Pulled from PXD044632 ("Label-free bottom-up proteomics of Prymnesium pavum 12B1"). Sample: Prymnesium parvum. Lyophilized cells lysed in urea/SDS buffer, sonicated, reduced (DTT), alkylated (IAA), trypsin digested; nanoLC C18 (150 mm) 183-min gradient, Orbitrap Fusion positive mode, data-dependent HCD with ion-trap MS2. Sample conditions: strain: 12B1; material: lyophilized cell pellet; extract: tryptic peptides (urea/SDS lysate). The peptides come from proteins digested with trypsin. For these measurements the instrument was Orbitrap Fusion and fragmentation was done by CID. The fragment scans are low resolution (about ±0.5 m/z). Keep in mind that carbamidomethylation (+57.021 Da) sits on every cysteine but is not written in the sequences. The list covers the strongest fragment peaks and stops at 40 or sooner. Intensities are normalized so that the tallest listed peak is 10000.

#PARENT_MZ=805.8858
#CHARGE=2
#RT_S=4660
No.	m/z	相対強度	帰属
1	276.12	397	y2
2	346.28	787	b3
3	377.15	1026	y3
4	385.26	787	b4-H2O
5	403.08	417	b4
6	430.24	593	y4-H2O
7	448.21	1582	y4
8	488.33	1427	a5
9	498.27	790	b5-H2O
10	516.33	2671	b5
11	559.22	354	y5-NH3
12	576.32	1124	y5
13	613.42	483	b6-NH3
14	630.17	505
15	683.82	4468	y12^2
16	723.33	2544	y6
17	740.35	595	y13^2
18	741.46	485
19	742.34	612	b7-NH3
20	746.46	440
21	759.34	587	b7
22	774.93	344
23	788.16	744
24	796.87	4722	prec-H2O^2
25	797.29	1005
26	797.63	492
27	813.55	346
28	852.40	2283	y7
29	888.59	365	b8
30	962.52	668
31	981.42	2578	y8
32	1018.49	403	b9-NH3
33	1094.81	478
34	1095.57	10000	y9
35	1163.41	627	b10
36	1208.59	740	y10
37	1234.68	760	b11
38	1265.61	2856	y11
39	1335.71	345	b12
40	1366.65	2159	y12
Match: MLTGINEEFQATEK
Estimated confidence: 99%
Alternatives: none found
Mods: none
Share of listed intensity explained: 90%
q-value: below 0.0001
Protein match: ADF-H domain-containing protein (AB1Y20_012498, A0AB34ILJ6)
Residues: 123-136
Observed mass: 1609.757 Da
Order not shown by the fragments: E13-K14